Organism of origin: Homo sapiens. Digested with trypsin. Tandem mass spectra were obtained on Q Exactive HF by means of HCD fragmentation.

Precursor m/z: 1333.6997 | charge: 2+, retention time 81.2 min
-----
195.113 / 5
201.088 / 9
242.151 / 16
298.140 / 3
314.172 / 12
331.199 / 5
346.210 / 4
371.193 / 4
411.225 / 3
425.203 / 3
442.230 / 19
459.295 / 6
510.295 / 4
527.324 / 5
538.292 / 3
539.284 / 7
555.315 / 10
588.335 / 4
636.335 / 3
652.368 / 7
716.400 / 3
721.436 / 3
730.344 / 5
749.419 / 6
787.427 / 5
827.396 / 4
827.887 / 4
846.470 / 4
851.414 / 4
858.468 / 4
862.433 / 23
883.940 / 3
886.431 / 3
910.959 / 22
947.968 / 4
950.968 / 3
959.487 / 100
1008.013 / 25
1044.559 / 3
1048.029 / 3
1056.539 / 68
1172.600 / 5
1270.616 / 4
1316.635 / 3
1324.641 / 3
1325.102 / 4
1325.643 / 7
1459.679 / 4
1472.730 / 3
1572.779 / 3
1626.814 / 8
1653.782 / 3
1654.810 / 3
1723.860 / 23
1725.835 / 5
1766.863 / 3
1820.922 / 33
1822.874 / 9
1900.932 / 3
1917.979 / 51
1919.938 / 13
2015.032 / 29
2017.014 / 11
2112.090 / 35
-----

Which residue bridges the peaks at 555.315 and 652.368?
They sit 97.053 apart, and that matches proline (P) (residue mass 97.053).

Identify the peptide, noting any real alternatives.
AELQLPPPPPPGHYGAWAAQELQAK
Match confidence: 99%
Lower-ranked matches: none close

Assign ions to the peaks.
195.113 internal PP; 201.088 b2+; 242.151 internal LQ; 314.172 b3+; 346.210 y3+; 371.193 internal ELQ; 425.203 b4-NH3+; 442.230 b4+; 459.295 y4+; 527.324 a5+; 538.292 b5-NH3+; 555.315 b5+; 588.335 y5+; 652.368 b6+; 716.400 y6+; 749.419 b7+; 787.427 y7+; 846.470 b8+; 858.468 y8+; 862.433 y16++; 910.959 y17++; 950.968 y18-NH3++; 959.487 y18++; 1008.013 y19++; 1044.559 y9+; 1048.029 y20-NH3++; 1056.539 y20++; 1172.600 y11+; 1472.730 y13+; 1626.814 y15+; 1723.860 y16+; 1820.922 y17+; 1900.932 y18-NH3+; 1917.979 y18+; 2015.032 y19+; 2112.090 y20+

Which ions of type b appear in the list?
b2, b3, b4, b5, b6, b7 and b8.